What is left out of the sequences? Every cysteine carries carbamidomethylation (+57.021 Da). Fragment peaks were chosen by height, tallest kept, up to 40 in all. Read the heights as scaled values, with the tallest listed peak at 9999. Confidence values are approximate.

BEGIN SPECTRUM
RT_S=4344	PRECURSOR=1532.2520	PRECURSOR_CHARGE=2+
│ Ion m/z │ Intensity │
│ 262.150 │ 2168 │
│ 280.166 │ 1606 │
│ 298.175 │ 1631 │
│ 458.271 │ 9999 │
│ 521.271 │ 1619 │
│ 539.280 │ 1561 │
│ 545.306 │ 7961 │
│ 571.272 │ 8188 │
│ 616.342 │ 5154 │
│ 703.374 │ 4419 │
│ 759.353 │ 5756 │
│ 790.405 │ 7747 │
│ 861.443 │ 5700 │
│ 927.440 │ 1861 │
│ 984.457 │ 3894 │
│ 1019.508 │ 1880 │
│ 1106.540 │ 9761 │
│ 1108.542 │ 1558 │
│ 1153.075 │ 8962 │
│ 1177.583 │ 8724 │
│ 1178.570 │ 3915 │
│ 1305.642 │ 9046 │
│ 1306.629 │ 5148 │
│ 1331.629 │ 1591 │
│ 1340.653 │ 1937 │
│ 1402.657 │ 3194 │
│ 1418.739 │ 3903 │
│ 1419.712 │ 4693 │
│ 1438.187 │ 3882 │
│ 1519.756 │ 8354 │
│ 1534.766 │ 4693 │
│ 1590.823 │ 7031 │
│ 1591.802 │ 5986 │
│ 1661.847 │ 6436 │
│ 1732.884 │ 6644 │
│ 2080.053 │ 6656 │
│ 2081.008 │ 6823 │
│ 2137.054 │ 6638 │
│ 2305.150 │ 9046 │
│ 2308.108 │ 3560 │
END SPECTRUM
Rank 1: TSPVTASDPAGPSYAAATLQASSAASSASPVSR - almost certain, 99%
Mods: none; Elemental formula: C128H207N37O50; Error: +3.3 ppm; Intensity explained: 81%; Cleavages seen: 20 of 32; Neutral mass: 3062.489 Da
Annotation:
y2 262.15
y4 458.27
y5 545.31
y6 616.34
y7 703.37
y8 790.41
y9 861.44
y11 1019.51
y12 1106.54
y13 1177.58
y14 1305.64
y15 1418.74
y16 1519.76
y17 1590.82
y18 1661.85
y19 1732.88
y22 2080.05
y23 2137.05
y25 2305.15
y25++ 1153.08
y31++ 1438.19
b8 759.35
b10 927.44
b11 984.46
b14 1331.63
b15 1402.66
b6-H2O 539.28
int. PVT-H2O 280.17
int. PVT 298.18
int. PVTASD 571.27

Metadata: The origin of the sample is Homo sapiens. Sample conditions: method: label-free. The protein sample was treated with trypsin for digestion. Fragmentation by HCD.